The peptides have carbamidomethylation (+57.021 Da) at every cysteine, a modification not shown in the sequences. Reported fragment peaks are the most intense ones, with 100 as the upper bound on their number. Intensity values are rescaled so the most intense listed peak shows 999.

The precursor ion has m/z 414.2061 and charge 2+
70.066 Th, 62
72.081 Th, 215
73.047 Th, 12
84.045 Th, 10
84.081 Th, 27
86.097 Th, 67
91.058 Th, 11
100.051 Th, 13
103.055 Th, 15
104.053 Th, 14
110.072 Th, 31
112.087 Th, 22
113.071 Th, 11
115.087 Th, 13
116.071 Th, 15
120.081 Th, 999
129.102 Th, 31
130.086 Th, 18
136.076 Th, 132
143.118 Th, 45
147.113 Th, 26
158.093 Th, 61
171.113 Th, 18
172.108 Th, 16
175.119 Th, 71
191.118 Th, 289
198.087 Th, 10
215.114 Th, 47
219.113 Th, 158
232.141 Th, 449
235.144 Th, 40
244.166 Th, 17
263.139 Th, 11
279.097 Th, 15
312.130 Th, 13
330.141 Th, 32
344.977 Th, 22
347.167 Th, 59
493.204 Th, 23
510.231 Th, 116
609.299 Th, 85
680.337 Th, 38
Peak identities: {"y(1) +R": 175.119, "y(2) +G": 232.141, "y(3) +D": 347.167, "y(4) +Y": 510.231, "y(5) +V": 609.299, "y(6) +A": 680.337, "b(2) +FA": 219.113, "y(1)-17": 158.093, "y(2)-17": 215.114, "y(3)-17": 330.141, "y(4)-17": 493.204, "a(2)": 191.118, "int(AV-28)": 143.118, "int(AV)": 171.113, "int(VY-28)": 235.144, "int(VY)": 263.139, "int(YD)": 279.097, "immonium V": 72.081, "immonium R-17": 112.087, "immonium F": 120.081, "immonium Y": 136.076}
Proposed sequence: FAVYDGR (99%)
PTMs: none; Calculated monoisotopic mass: 826.3974 Da; Matched intensity: 86%; Backbone bonds with an ion: 6 of 6; Protein: Small ribosomal subunit protein uS19 (rpsS, P66493); Protein positions: 49-55; Protein's organism: Staphylococcus aureus; Precursor neutral mass: 826.398 Da; Residues whose order the peaks leave open: none

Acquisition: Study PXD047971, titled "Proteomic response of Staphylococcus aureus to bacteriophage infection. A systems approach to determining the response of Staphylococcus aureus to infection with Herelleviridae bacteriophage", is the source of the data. Species: Staphylococcus aureus. Conditions of this sample: strain: SA191REV (sequence type 239); material: cells; medium: LB. Enzyme used for proteolysis: trypsin. Measurements were performed with Q Exactive HF as the instrument.